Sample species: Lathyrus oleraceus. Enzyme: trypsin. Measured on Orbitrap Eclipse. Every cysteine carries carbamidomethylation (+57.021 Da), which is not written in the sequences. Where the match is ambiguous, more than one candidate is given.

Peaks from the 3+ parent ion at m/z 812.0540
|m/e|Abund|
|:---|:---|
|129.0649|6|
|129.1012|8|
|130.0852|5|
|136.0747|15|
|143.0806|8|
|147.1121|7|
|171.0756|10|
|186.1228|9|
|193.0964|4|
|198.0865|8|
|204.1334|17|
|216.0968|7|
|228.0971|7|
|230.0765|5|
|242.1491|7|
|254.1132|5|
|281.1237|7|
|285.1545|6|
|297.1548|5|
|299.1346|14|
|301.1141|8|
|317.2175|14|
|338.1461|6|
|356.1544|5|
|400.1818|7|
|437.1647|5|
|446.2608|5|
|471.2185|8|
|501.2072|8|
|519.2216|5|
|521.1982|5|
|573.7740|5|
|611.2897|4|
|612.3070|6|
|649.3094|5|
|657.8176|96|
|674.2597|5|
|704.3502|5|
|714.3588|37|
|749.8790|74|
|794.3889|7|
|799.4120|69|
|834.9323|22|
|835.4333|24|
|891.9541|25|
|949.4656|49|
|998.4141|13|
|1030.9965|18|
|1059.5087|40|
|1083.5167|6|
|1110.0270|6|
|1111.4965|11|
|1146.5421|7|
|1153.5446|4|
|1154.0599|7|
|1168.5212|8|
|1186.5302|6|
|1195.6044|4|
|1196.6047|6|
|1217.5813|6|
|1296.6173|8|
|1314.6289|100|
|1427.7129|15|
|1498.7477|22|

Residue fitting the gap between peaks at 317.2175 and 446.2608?
The residue matching the gap of 129.0433 is glutamate (E), residue mass 129.0426.

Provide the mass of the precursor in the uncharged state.
Computed: 2433.140 Da. Method: (m/z − 1.00728) × 3.

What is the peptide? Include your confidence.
{"GASTGYDNAVALPAGGRGDEEELGK": "99%"}

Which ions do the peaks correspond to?
129.06 b2, 129.10 y1-H2O, 130.09 y1-NH3, 136.07 imm(Y), 147.11 y1, 186.12 y2-H2O, 198.09 b3-H2O, 204.13 y2, 216.10 b3, 230.08 DN internal, 242.15 AVA internal, 285.15 NAV internal, 299.13 b4-H2O, 301.11 DNA internal, 317.22 y3, 356.15 b5-H2O, 400.18 DNAV internal, 437.16 TGYD internal, 446.26 y4, 519.22 b6-H2O, 573.77 y11^2, 649.31 y13-NH3^2, 657.82 y13^2, 704.35 y6, 714.36 y14^2, 749.88 y15^2, 799.41 y16^2, 834.93 y17^2, 835.43 y17^2 iso1, 891.95 y18^2, 949.47 y19^2, 1031.00 y20^2, 1059.51 y21^2, 1110.03 y22^2, 1146.54 y11, 1153.54 y23^2, 1217.58 b13, 1296.62 y13-H2O, 1314.63 y13, 1427.71 y14, 1498.75 y15

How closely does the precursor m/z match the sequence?
m/z (calc) = 812.0542; error = -0.3 ppm.

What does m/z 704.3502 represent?
m/z 704.3502 represents y6, namely the last 6 residues (EEELGK), charge 1+.

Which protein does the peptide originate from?
Oxygen-evolving enhancer protein 1, chloroplastic (PSBO, P14226, Pisum sativum), residues 244 to 268 (other genes whose proteins hold it: 1).